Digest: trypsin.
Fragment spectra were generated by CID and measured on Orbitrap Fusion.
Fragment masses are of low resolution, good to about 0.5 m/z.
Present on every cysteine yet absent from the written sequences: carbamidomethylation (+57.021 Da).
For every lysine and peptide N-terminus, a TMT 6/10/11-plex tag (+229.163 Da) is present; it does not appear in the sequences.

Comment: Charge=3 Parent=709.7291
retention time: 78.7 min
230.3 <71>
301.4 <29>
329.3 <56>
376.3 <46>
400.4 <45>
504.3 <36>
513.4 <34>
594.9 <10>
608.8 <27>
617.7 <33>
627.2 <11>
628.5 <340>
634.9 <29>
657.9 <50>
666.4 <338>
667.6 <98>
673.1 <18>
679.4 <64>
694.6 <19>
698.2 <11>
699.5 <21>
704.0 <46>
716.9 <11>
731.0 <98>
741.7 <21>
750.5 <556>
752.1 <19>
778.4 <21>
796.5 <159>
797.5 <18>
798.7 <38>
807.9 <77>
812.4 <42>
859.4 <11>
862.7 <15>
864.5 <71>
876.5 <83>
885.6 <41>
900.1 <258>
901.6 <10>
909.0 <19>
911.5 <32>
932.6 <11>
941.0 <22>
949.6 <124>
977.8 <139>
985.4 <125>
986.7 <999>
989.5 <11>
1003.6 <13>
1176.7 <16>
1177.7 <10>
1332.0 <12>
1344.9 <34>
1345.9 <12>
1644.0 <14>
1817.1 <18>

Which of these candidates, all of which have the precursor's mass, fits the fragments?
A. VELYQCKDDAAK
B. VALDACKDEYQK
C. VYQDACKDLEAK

Option B, VALDACKDEYQK. Ion types: b and y; matched: 5 for A, 22 for B and 4 for C.

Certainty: almost certain, 99%
Labelled peaks: 301.4 [a1], 329.3 [b1], 376.3 [y1], 400.4 [b2], 504.3 [y2], 513.4 [b3], 608.8 [b7^2], 628.5 [b4], 634.9 [y6^2], 666.4 [b8^2], 699.5 [b5], 704.0 [parent-18^3], 731.0 [b9^2], 741.7 [y8-18^2], 750.5 [y8^2], 778.4 [y4-18], 796.5 [y4], 797.5 [y4 isotope], 807.9 [y9^2], 812.4 [b10^2], 859.4 [b6], 864.5 [y10^2], 876.5 [b11^2], 900.1 [y11^2], 911.5 [y5]